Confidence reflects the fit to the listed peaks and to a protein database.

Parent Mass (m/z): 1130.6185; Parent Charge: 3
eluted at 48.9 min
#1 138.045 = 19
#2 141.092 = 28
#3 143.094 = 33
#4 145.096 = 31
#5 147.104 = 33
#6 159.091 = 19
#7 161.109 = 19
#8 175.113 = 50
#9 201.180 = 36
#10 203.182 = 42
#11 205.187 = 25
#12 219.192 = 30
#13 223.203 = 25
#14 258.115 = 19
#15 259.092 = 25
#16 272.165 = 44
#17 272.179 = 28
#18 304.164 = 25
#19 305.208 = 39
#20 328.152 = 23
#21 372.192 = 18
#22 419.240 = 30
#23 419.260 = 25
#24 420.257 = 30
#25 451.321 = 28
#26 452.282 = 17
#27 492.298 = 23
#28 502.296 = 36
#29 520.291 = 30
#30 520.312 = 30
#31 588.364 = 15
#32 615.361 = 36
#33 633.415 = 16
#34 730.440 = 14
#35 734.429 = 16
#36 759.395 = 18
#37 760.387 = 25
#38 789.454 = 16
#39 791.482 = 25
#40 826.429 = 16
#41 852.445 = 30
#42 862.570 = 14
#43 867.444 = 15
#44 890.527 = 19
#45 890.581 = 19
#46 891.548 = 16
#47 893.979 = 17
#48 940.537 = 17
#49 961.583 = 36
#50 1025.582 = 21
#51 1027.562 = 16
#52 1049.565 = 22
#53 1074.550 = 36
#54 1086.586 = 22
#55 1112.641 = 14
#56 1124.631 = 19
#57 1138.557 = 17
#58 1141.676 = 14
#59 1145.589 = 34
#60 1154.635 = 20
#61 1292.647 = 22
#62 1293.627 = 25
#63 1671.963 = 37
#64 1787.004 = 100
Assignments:
159.091: immonium W
419.260: b1+
502.296: b2-H2O+
520.312: b2+
734.429: b4+
759.395: y6+
826.429: internal YK(itraq8)DD
890.527: b6+
893.979: b11++
961.583: b7+
1124.631: b8+
1671.963: b10+
1787.004: b11+
Top candidate: (itraq8)-NTITGVAYK(itraq8)DDPTIFAWELMNEPR
Probability correct: 90%
Chemical formula: C139[13C]14H237N37[15N]2O45S | Explained intensity: 23% | Bond coverage: 9 of 23 | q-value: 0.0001 | Residues the ladder does not order: I3-T4, G5-V6, K9-D10, P12-E18, L19-R24

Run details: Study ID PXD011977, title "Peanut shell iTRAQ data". The sample material stems from Arachis hypogaea. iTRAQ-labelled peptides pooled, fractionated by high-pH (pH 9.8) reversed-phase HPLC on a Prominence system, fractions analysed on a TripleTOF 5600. Recorded for this sample: run type: fraction series; material: shell; extract: high-pH reversed-phase peptide fraction; itraq channels: mixed treatment conditions. The enzyme used for digestion was trypsin. Spectra from TripleTOF 5600.